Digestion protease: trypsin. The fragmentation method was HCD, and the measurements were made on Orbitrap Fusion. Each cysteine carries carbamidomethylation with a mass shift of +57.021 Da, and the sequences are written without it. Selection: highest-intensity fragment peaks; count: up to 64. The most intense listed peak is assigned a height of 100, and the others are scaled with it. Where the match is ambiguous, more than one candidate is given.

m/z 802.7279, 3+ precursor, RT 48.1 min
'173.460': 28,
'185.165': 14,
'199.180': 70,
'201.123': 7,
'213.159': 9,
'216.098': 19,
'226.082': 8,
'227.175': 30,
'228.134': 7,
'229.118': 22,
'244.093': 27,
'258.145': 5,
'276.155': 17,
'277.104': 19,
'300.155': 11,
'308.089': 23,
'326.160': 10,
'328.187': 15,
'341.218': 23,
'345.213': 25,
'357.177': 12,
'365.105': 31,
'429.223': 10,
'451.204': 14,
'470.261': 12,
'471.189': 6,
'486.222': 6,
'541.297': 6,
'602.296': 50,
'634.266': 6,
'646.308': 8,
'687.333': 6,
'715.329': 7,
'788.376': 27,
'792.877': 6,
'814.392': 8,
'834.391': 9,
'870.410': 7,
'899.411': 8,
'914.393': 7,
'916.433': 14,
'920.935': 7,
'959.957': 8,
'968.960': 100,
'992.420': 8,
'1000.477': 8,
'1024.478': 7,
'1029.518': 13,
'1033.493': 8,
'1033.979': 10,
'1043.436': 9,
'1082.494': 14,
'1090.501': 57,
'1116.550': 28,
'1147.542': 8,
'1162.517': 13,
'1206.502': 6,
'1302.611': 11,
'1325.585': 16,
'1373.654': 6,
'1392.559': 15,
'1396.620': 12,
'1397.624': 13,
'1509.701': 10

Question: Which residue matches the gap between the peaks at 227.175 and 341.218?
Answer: A residue mass of 114.043, that of asparagine (N), matches the observed gap of 114.043.

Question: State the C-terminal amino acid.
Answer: K, that is, lysine.

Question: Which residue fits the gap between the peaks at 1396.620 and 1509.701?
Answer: They sit 113.081 apart, and that matches leucine or isoleucine (L/I) (residue mass 113.084).

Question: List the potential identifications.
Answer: IINEPTASALAYGLDKDENDEK
Posterior probability: 0.99

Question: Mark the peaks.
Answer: {"199.180": "a2", "227.175": "b2", "258.145": "y2-H2O", "276.155": "y2", "341.218": "b3", "357.177": "internal-INE", "470.261": "b4", "541.297": "internal-PTASAL", "634.266": "y5", "834.391": "y15^2", "959.957": "y18-H2O^2", "968.960": "y18^2", "992.420": "y8", "1024.478": "y19-H2O^2", "1090.501": "y20^2", "1162.517": "y10", "1325.585": "y11", "1396.620": "y12", "1397.624": "y12+i", "1509.701": "y13"}

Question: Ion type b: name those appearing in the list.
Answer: b2, b3 and b4.